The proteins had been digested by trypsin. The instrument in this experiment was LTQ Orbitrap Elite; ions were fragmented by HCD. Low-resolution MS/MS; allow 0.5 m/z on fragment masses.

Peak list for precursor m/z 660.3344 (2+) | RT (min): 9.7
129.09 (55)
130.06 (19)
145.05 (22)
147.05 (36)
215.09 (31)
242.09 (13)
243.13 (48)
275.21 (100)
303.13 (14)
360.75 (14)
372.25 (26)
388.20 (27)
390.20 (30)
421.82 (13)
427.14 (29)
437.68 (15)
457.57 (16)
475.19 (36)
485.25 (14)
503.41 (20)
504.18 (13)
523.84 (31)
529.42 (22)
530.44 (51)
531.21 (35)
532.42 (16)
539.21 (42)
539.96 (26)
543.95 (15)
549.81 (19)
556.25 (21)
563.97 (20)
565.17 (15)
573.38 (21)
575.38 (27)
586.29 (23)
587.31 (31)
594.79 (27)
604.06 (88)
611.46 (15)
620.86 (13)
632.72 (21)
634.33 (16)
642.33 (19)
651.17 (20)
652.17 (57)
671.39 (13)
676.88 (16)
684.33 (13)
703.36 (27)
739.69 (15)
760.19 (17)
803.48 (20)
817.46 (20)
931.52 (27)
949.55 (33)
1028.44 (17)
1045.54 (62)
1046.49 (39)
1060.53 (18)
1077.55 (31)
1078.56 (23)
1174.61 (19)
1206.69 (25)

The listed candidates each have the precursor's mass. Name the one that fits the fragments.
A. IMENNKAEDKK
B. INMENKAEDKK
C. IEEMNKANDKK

C; IEEMNKANDKK. Matching the b and y ions to the spectrum gives 7 for A, 7 for B and 17 for C.

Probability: 0.99
Explained peaks: 129.09: y1-H2O, 147.05: y1, 215.09: a2, 243.13: b2, 275.21: y2, 372.25: b3 or y3-H2O, 390.20: y3, 475.19: a4 or y8++, 485.25: b4-H2O, 539.21: y9++, 575.38: y5, 587.31: b10++, 604.06: y10++, 703.36: y6, 817.46: y7, 1028.44: b9-NH3, 1045.54: b9, 1046.49: b9 M+1, 1060.53: y9-NH3, 1077.55: y9, 1078.56: y9 M+1, 1206.69: y10